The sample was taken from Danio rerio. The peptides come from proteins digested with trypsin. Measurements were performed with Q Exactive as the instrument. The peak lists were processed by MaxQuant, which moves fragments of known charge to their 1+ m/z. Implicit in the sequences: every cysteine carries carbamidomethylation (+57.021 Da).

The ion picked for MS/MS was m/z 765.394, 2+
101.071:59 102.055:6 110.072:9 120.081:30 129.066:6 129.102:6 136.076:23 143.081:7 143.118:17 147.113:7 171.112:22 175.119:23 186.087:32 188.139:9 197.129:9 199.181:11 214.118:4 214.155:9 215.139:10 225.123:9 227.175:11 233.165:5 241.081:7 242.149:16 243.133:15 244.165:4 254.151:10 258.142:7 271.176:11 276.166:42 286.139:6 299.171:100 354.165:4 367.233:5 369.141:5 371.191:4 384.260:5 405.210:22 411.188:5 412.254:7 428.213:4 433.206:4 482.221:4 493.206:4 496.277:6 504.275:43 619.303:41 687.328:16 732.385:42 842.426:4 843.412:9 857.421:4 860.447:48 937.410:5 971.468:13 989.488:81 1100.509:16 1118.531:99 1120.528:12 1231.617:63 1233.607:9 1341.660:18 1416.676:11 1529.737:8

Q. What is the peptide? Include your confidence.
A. IGQLEEQLDVETR, 99%

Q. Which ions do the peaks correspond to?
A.
- 299.171: b3
- 1118.531: y9
- 989.488: y8
- 1231.617: y10
- 101.071: imm(Q)
- 860.447: y7
- 504.275: y4
- 732.385: y6
- 276.166: y2
- 619.303: y5
- 186.087: internal GQ
- 175.119: y1
- 405.210: y3
- 171.112: b2
- 1341.660: y11-18
- 143.118: a2
- 242.149: internal QL
- 243.133: internal LE
- 971.468: y8-18
- 271.176: a3
- 215.139: internal LE-28
- 214.155: internal QL-28
- 843.412: y7-17
- 225.123: internal LE-18
- 412.254: b4
- 102.055: imm(E)
- 384.260: a4
- 371.191: internal QLE
- 428.213: internal GQLE

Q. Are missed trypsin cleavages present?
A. Zero.

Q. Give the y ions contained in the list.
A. y1, y2, y3, y4, y5, y6, y7, y8, y9 and y10.

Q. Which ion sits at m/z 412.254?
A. m/z: 412.254 | Ion: b4 | Description: the first 4 residues (IGQL), charge 1+